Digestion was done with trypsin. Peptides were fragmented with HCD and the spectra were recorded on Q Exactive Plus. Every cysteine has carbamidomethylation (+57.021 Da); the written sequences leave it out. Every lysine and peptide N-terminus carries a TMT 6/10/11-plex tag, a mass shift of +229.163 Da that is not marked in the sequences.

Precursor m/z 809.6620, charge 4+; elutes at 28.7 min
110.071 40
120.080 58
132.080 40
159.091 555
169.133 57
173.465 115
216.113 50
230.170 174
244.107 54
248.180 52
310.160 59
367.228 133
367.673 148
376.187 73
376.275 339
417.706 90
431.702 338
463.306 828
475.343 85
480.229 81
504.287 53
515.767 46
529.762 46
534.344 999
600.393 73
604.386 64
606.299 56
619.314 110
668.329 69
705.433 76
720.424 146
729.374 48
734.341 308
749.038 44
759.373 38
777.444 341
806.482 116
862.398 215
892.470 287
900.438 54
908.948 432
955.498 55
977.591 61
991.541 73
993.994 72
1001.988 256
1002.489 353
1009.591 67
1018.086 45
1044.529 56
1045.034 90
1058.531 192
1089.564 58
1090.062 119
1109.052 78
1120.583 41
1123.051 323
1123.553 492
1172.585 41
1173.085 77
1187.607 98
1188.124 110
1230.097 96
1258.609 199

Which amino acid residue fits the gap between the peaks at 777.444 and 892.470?
The peaks are 115.026 apart, matching aspartate (D) with residue mass 115.027.

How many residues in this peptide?
Residue count: 24.

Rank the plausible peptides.
HHDDQPVGSVRPFDWLEVDGWASK, probability 0.99

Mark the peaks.
ion	m/z
immonium H	110.071
immonium F	120.080
immonium W	159.091
internal-GW-CO	216.113
whole tag	230.170
internal-GW	244.107
b3^2+	310.160
b1	367.228
b4^2+	367.673
y1	376.275
b5^2+	431.702
y2	463.306
b6^2+	480.229
b2	504.287
b7^2+	529.762
y3	534.344
b14^3+	606.299
b3	619.314
b15^3+	668.329
y4	720.424
b11^2+	729.374
b4	734.341
b17^3+	749.038
y11-NH3^2+	759.373
y5	777.444
b5	862.398
y6	892.470
b14-NH3^2+	900.438
b14^2+	908.948
y7	991.541
b15^2+	1001.988
b15^2+ 13C	1002.489
y17^2+	1089.564
y17^2+ 13C	1090.062
y8	1120.583
b17^2+	1123.051
b17^2+ 13C	1123.553
b18^2+	1172.585
b18^2+ 13C	1173.085
b19^2+	1230.097
b20^2+	1258.609

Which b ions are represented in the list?
b1, b2, b3, b4, b5, b6, b7, b11, b14, b15, b17, b18, b19 and b20.

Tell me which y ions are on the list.
y1, y2, y3, y4, y5, y6, y7, y8 and y17.

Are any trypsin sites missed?
Missed sites: 0.